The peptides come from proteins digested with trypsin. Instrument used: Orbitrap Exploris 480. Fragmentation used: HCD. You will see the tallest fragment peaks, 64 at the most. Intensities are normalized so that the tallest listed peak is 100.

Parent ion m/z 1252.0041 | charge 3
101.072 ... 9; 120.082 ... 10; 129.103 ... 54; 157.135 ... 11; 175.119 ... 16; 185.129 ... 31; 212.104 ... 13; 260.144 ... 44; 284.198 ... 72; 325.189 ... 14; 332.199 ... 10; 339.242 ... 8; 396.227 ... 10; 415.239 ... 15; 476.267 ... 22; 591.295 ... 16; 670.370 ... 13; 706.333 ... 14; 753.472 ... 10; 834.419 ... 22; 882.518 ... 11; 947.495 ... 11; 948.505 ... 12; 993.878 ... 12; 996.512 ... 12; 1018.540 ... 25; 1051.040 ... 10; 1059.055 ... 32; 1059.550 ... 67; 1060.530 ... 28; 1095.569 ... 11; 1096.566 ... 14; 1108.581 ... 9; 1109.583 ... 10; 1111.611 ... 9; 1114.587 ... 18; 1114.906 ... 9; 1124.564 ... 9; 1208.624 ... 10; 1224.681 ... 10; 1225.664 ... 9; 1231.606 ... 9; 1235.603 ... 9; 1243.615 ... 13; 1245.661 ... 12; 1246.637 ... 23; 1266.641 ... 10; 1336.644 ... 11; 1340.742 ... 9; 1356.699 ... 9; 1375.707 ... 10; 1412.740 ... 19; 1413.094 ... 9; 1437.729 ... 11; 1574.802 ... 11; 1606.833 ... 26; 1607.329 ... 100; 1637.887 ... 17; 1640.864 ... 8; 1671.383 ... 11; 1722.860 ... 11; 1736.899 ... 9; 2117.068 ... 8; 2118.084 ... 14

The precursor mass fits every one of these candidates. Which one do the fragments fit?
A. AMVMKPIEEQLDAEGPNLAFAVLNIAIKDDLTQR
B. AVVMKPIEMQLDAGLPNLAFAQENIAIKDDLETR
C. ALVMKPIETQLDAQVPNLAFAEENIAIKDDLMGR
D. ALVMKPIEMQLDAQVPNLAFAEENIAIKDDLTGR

Which one? C, ALVMKPIETQLDAQVPNLAFAEENIAIKDDLMGR. Looking at matched b and y ions, we get 1 for A, 1 for B, 20 for C and 6 for D.

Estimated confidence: near certain, 99%
Assignments:
  101.072 immonium Q
  120.082 immonium F
  157.135 a2+
  175.119 y1+
  185.129 b2+
  212.104 internal PN
  260.144 internal MK
  284.198 b3+
  325.189 internal QVP
  332.199 internal LAF
  339.242 internal KPI
  396.227 internal AQVP
  415.239 b4+
  476.267 y4+
  591.295 y5+
  670.370 b12++
  706.333 y6+
  753.472 b7+
  834.419 y7+
  882.518 b8+
  947.495 y8+
  948.505 y8+ M+1
  1018.540 y9+
  1059.055 y19++
  1059.550 y19++ M+1
  1108.581 y20++
  1111.611 b10+
  1114.587 y10-NH3+
  1245.661 y11+
  1246.637 b23-NH3++
  1356.699 y12-H2O+
  1574.802 y14+
  1637.887 b15+
  2117.068 y19+
  2118.084 y19+ M+1